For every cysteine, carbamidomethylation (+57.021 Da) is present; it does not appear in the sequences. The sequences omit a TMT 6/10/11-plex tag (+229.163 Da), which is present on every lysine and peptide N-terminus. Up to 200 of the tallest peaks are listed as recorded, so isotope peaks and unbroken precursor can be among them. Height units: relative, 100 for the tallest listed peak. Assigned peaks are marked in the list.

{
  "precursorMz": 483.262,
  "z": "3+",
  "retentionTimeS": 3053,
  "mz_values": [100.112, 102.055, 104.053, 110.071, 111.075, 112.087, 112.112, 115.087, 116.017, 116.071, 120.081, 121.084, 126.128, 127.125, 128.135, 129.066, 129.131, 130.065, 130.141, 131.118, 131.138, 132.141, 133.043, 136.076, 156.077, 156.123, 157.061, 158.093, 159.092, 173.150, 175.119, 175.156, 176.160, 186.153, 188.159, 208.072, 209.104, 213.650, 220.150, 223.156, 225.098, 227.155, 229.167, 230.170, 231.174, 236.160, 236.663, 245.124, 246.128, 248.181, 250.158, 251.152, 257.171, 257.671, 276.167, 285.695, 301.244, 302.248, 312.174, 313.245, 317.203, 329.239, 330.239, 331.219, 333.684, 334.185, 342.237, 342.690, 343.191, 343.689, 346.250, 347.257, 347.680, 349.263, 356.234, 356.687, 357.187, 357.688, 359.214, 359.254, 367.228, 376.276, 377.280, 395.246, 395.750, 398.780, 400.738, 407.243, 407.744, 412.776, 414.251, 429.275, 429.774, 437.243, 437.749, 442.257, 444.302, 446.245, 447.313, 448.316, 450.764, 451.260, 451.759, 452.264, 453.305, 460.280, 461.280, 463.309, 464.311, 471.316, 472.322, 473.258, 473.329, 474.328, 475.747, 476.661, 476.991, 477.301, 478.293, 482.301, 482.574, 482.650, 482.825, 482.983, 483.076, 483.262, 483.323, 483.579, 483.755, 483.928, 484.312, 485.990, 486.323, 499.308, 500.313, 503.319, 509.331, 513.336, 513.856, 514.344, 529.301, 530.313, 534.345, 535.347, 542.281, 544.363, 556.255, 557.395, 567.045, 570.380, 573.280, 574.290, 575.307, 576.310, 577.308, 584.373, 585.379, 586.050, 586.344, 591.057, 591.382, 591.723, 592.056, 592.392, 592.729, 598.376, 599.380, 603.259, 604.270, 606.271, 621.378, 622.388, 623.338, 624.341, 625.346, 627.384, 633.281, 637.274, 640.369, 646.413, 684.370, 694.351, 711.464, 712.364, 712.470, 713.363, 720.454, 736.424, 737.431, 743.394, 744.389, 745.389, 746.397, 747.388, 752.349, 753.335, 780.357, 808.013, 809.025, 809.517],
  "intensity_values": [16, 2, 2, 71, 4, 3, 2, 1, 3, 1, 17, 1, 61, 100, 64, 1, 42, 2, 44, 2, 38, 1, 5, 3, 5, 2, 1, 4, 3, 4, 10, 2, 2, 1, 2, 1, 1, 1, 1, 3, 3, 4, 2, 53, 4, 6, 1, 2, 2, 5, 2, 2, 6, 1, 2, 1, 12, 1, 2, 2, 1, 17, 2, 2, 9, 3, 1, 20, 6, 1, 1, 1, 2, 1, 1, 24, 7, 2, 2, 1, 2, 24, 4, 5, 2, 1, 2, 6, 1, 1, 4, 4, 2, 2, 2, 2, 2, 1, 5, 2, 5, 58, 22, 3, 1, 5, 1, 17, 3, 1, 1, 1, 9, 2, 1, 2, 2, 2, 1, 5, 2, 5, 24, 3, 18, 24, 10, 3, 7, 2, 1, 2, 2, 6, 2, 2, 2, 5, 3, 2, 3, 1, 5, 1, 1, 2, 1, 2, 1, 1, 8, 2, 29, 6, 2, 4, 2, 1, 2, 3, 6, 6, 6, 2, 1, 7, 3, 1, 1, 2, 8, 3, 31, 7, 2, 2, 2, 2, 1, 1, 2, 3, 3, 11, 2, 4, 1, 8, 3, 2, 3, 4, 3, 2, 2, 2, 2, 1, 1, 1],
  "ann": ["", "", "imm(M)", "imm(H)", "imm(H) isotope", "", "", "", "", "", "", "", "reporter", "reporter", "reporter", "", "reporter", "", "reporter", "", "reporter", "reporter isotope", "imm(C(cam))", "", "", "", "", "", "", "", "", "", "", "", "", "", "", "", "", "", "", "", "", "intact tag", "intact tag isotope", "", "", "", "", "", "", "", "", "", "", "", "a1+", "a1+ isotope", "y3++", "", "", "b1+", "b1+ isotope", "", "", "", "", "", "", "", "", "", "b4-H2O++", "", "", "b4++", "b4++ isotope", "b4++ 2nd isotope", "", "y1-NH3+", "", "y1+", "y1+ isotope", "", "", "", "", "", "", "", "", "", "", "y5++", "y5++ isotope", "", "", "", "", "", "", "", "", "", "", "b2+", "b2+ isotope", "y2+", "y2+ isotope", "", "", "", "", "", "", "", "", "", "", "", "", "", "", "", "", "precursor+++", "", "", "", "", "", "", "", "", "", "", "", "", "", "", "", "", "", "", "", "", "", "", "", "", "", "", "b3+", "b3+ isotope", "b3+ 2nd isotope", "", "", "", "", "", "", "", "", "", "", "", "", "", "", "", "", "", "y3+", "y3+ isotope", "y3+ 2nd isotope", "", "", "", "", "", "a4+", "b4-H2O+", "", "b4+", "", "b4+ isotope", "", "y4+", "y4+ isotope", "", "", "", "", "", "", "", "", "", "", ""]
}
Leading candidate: VMN[+0.9840]HICSK [90%]
Mods: deamidation on N3 | Molecular formula: C56[13C]8H108N14[15N]2O17S2 | Theoretical neutral mass: 1446.7729 Da | Bond coverage: 7 of 7 | From protein: Afamin (AFM, A0A8I3NCZ8) | Species: Canis lupus | Precursor neutral mass: 1446.764 Da | Residues the ladder does not order: none

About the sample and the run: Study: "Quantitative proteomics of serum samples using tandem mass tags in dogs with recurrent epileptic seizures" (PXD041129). In terms of species, the sample is from Canis lupus. Recorded for this sample: material: serum. Digestion protease: trypsin. Acquisition instrument: Q Exactive.